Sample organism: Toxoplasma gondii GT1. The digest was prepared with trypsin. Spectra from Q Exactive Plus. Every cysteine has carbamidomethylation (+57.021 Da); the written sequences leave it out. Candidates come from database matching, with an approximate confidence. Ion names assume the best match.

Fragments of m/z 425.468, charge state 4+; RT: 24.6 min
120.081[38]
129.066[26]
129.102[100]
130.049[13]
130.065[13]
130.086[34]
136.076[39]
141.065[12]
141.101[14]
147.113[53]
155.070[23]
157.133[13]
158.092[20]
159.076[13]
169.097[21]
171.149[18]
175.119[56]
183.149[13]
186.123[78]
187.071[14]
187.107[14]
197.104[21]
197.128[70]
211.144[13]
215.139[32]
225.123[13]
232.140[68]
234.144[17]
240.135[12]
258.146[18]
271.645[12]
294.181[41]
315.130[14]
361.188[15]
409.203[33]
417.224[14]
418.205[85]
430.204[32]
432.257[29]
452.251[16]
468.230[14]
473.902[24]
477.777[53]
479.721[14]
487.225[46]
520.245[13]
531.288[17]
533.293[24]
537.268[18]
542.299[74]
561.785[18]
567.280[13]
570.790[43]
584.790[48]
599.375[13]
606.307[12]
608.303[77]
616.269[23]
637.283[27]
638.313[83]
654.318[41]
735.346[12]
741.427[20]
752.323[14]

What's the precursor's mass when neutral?
Neutral mass = 4 × (m/z − 1.00728) = 1697.843 Da.

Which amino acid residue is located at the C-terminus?
R (arginine).

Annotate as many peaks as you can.
175.119 = y1 +R | 232.140 = y2 +G | 418.205 = y4 +GE | 531.288 = y5 +L | 741.427 = y7 +PL | 477.777 = y9 2+ +GR | 542.299 = y10 2+ +E | 158.092 = b3 2+ +GRT | 430.204 = b4 +N[+0.9840] | 487.225 = b5 +G | 616.269 = b6 +E | 479.721 = b9 2+ +EGR | 584.790 = b11 2+ +PL | 533.293 = y10-H2O 2+ | 197.104 = b2-NH3

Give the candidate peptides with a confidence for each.
GRTN[+0.9840]GEEGRPLLGEGR
Estimated probability: 95%

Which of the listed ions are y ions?
y1, y2, y4, y5, y7, y9 and y10.